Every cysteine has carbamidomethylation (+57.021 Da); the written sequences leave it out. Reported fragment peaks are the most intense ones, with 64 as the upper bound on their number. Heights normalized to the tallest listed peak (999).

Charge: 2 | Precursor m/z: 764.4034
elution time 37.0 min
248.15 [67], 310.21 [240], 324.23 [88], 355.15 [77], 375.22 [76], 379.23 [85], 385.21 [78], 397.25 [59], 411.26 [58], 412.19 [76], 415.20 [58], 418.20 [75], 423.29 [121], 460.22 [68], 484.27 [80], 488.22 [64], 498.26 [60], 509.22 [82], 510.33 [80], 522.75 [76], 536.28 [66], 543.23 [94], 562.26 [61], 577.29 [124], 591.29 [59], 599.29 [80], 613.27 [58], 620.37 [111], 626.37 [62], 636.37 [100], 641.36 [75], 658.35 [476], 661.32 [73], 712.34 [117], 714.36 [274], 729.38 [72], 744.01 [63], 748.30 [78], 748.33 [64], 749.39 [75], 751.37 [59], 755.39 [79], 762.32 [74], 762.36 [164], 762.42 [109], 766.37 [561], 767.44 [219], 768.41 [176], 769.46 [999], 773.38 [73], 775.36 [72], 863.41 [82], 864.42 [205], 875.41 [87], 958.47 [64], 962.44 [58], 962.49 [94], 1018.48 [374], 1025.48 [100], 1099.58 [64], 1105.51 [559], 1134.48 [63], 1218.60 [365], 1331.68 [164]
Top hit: VPILSGSTDPESVAR, 90%
Molecular formula: C65H110N18O24; Mass error: -1.2 ppm; Explained intensity: 32%; Bond coverage: 6 of 14; Observed mass: 1526.792 Da
Peak annotations: {"310.21": "b3", "324.23": "internal PIL", "411.26": "internal PILS", "423.29": "b4", "510.33": "b5", "636.37": "b7-H2O", "658.35": "y6", "755.39": "parent-H2O++", "773.38": "y7", "1018.48": "y10", "1105.51": "y11", "1218.60": "y12", "1331.68": "y13"}

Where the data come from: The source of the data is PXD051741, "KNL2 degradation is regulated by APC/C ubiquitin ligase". Sample organism: Arabidopsis thaliana. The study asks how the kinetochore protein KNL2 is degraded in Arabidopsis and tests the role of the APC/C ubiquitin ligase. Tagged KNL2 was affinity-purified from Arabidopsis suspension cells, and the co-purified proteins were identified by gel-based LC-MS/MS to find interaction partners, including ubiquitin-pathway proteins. Conditions of this sample: extract: IgG bead affinity purification, in-gel tryptic digest. The enzyme used for digestion was trypsin. Measurements were performed with maXis as the instrument.